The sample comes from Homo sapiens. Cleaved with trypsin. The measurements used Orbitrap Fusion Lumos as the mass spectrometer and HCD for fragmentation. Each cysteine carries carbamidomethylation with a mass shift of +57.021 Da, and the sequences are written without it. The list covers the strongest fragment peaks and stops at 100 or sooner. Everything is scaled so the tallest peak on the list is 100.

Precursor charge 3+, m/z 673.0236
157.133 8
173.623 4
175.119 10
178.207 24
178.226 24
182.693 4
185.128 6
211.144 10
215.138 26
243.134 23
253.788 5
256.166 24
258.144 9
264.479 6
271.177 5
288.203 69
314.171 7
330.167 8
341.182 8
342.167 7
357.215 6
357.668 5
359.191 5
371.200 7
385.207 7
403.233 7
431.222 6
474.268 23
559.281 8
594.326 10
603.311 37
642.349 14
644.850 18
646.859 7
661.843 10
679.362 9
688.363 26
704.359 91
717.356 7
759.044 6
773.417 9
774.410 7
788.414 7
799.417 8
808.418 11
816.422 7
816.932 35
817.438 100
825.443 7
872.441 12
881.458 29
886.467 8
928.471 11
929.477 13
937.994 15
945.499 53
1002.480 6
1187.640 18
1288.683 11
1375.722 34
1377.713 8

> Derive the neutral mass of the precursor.
Result 2016.049 Da; calc: (m/z − 1.00728) × 3.

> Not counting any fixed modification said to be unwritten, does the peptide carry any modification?
Yes. The peptide carries the following: a diglycine remnant of ubiquitin on K10.

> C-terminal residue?
Arginine [R].

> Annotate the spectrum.
y(1)+ +R 175.119
y(2)+ +L 288.203
y(3)+ +D 403.233
y(4)+ +A 474.268
y(5)+ +E 603.311
y(6)+ +T 704.359
y(7)+ +L 817.438
y(8)+ +Q 945.499
y(9)+ +K[+114.0429] 1187.640
y(9)++ 594.326
y(10)+ +T 1288.683
y(10)++ 644.850
y(11)+ +S 1375.722
y(11)++ 688.363
y(13)++ +GI 773.417
y(14)++ +S 816.932
y(15)++ +E 881.458
y(16)++ +L 937.994
b(3)+ +AAL 256.166
b(4)+ +E 385.207
b(7)+ +SGI 642.349
y(2)-NH3+ 271.177
y(8)-NH3+ 928.471
y(11)-H2O++ 679.362
y(14)-NH3++ 808.418
y(15)-H2O++ 872.441
y(16)-NH3++ 929.477
a(4)+ 357.215
int. AL-CO 157.133
int. AL 185.128
int. LT 215.138
int. LE 243.134
int. SGI 258.144
int. ALE 314.171
int. LES 330.167
int. GIST 359.191
int. STK[+114.0429] 431.222
int. STK[+114.0429]Q 559.281

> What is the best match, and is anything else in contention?
AALESGISTK[+114.0429]QLTEADLR (confidence 99%)

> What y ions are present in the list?
y1, y2, y3, y4, y5, y6, y7, y8, y9, y10, y11, y13, y14, y15 and y16.

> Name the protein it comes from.
MAGUK p55 subfamily member 2 (MPP2, Q14168), residues 506 to 523.